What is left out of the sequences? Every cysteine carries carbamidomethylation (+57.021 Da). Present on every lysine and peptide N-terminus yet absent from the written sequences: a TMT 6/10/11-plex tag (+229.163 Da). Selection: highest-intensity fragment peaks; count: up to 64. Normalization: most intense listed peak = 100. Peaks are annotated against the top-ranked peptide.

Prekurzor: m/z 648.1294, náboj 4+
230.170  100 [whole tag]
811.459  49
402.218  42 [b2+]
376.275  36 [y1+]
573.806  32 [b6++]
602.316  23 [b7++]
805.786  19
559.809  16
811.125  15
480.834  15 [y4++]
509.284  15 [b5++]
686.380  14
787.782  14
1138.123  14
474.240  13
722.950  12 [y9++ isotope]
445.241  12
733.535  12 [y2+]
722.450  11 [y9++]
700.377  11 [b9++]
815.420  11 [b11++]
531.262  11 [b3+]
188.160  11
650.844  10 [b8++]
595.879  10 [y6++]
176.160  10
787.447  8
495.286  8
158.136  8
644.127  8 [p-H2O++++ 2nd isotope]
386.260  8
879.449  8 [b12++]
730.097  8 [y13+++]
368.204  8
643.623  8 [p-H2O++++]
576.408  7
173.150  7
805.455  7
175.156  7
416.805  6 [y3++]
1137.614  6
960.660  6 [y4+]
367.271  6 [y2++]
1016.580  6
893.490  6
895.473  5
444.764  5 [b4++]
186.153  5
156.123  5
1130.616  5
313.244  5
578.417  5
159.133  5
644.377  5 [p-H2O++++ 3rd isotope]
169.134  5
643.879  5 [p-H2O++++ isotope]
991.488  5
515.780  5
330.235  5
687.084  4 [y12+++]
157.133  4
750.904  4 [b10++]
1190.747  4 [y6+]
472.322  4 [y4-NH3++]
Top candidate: GDEKEEGPVTEQVKK
Match probability: 99%
Mods: only the fixed ones
Elemental formula: C102[13C]16H197N23[15N]4O36
Mass error: +2.0 ppm
Intensity explained: 57%
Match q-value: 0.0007
Source protein: Ataxin-2-like protein (Atxn2l, Q7TQH0)
Protein positions: 645-659
Measured neutral mass: 2588.488 Da
Order not shown by the fragments: G1-D2

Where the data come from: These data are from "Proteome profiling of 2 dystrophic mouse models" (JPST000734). The sample was prepared from Mus musculus. Experimental condition: strain: C57BL/6 background; material: tibialis anterior muscle; health: mixed: healthy and Duchenne muscular dystrophy models; multiplexed genotypes: wild type, mdx, mdx52 (3 mice each); fraction: IEF fraction 59. Peptides were produced with trypsin as the protease. These are HCD spectra acquired on Q Exactive.